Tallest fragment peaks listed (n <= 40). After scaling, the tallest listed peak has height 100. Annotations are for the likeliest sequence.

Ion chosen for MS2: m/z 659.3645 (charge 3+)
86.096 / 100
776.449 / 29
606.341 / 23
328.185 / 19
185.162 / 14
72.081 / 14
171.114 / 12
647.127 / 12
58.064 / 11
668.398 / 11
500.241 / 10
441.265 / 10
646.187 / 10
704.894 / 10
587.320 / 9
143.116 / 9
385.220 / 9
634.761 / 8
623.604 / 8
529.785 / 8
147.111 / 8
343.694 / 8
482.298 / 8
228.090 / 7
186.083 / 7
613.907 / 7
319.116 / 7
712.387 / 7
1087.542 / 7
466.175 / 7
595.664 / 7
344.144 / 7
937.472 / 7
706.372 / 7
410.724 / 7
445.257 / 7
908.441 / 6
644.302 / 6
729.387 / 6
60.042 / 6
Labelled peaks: 147.111 (y1) | 606.341 (y6) | 776.449 (y8) | 328.185 (b3) | 441.265 (b4) | 668.398 (b6) | 1087.542 (b10) | 185.162 (a2) | 72.081 (imm. V) | 86.096 (imm. L/I)
Peptide call: LVDLQVTC(+57.02)GTLGLSTATVK, 0.90
Elemental formula: C85H150N22O29S | Protein match: 2-isopropylmalate synthase (L484_024708, W9R4M5) | Neutral mass: 1975.072 Da | Residues whose order the peaks leave open: L1-D3, Q5-V6, T7-T10, G12-L13, S14-V18

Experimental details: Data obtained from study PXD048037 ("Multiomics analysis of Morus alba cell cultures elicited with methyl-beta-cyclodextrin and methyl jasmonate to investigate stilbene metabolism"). The biological source of the sample is Morus alba. Morus alba cell suspension cultures were elicited with methyl-beta-cyclodextrin plus methyl jasmonate to study stilbene biosynthesis. Elicited and control cultures were sampled over a time course, and label-free proteomics was run at 24, 48 and 72 hours alongside RNA-seq used to reannotate the genome. Proteolysis was carried out with trypsin. The mass spectrometer used was 6550 iFunnel Q-TOF LC/MS, with CID as the fragmentation method.